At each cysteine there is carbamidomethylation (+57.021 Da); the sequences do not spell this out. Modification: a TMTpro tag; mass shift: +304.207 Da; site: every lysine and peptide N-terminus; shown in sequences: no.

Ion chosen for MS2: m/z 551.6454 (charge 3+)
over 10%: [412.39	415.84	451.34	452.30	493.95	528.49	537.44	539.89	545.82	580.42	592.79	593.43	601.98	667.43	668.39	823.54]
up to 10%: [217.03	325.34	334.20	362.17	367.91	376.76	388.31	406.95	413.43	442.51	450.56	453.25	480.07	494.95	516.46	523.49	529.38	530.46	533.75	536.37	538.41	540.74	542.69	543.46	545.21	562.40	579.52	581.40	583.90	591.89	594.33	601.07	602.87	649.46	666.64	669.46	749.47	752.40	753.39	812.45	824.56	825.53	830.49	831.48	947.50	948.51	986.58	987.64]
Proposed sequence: AGFTAAYSEK (confidence 99%)
Modified residues: only the fixed ones
Formula: C63[13C]14H119N13[15N]4O22
Monoisotopic mass: 1651.9067 Da
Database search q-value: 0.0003
Organism: Homo sapiens
Precursor neutral mass: 1651.914 Da
Annotation: 451.34 is y1; 667.43 is y3; 334.20 is y3^2; 830.49 is y4; 415.84 is y4^2; 752.40 is b5; 376.76 is b5^2; 823.54 is b6; 412.39 is b6^2; 986.58 is b7; 493.95 is b7^2; 649.46 is y3-H2O; 367.91 is b5-H2O^2; 592.79 is b9-H2O^2; 528.49 is b8-H2O^2 or y7-H2O^2; 537.44 is y7^2 or b8^2; 580.42 is y2 or b3; 601.98 is b9^2 or y8-H2O^2; 545.82 is prec-H2O^3; 452.30 is y1 iso1; 668.39 is y3 iso1; 753.39 is b5 iso1; 824.56 is b6 iso1; 831.48 is y4 iso1; 987.64 is b7 iso1

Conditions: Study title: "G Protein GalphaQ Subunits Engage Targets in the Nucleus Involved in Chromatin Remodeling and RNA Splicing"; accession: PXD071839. organism=Homo sapiens. Recorded for this sample: strain: HEK293A; material: cells; extract: streptavidin pulldown of biotinylated proteins; multiplexed conditions: Galphaq(Q209L)-TurboID, Galphaq(wild type)-TurboID, TurboID-CaaX control. Protein digestion was performed with trypsin. Instrument used: Orbitrap Fusion. Fragmentation used: CID. The fragment scans are low resolution (about ±0.5 m/z).